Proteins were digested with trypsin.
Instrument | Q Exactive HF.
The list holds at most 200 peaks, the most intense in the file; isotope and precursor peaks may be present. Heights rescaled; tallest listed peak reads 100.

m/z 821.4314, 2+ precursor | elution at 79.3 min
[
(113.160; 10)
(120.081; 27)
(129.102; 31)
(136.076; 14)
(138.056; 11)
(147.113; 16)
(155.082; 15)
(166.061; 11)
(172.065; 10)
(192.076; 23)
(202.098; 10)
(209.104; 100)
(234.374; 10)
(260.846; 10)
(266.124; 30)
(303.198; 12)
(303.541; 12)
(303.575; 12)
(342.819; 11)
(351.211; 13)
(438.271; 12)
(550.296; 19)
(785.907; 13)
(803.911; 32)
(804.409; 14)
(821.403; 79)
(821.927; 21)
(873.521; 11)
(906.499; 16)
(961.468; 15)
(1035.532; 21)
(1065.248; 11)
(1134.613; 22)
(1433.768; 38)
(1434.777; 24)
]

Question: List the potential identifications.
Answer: AHGLEVEATALGQAFK 0.99

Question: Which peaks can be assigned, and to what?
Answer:
147.113: y1
550.296: y5
906.499: y9
1035.532: y10
1134.613: y11
1433.768: y14
785.907: y15(2+)
209.104: b2
266.124: b3
129.102: y1-H2O
961.468: b10-H2O
120.081: immonium F
1434.777: y14 M+1

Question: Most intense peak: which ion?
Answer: For m/z 209.104, the assignment is b2: the first 2 residues (AH), charge 1+.

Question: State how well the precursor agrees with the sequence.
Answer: -2.4 ppm, based on a calculated m/z of 821.4334.